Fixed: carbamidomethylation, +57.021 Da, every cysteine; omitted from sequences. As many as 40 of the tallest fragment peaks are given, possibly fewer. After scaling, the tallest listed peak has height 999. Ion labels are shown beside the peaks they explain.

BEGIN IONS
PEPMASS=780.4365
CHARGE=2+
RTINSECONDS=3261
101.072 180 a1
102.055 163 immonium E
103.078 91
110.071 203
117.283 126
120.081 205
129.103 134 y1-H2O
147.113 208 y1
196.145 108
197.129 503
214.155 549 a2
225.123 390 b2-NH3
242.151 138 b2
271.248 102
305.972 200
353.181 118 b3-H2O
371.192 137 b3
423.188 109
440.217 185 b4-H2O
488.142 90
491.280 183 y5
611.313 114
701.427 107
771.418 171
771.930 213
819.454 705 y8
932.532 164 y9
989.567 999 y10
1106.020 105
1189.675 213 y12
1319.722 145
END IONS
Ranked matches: {"QLESLGISLQSSGIK": "99%"}
Modifications: none | Mass error: +1.2 ppm | Share of listed intensity explained: 63% | Cleavages seen: 7 of 14 | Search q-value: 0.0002 | Precursor neutral mass: 1558.858 Da | Stretches of unproven order: Q1-L2, S4-L5, S8-Q10, S11-I14

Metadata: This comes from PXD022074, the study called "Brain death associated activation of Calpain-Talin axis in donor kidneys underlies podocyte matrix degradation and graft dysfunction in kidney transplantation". The biological material was derived from Homo sapiens. Biopsies homogenised in RIPA with inhibitors; pools of five per outcome separated by SDS-PAGE, lanes cut into horizontal slices, in-gel reduction, alkylation and trypsin digestion; nano-UHPLC-MS/MS on Q Exactive HF, label-free. Conditions of this sample: run type: fraction series; material: kidney cortex biopsy, pooled; fraction: gel slice 05. The enzyme used for digestion was trypsin. Analysis was carried out on Q Exactive HF.